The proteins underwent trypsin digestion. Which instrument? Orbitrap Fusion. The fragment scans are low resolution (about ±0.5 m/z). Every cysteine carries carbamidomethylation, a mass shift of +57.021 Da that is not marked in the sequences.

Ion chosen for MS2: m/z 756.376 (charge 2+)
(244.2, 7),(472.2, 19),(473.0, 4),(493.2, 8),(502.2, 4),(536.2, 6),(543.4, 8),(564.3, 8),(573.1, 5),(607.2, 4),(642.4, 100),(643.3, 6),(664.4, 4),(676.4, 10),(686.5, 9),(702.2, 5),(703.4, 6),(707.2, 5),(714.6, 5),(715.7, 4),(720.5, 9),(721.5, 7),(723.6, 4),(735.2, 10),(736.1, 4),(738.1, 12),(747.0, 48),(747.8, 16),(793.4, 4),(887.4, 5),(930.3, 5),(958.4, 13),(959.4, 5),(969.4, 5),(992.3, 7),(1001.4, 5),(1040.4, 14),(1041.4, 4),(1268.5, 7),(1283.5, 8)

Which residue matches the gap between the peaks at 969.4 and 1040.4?
The two peaks differ by 71.0; this matches alanine (A), residue mass 71.0.

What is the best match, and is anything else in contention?
#1 EVPDIAEQSAPMPK | firm

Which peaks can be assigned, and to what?
244.2: y2
472.2: y4
543.4: y5
887.4: y8
958.4: y9
1283.5: y12
642.4: y12^2+
969.4: b9
1040.4: b10
1268.5: b12
607.2: b6-H2O
747.0: parent-H2O^2+
473.0: y4 13C
959.4: y9 13C
1041.4: b10 13C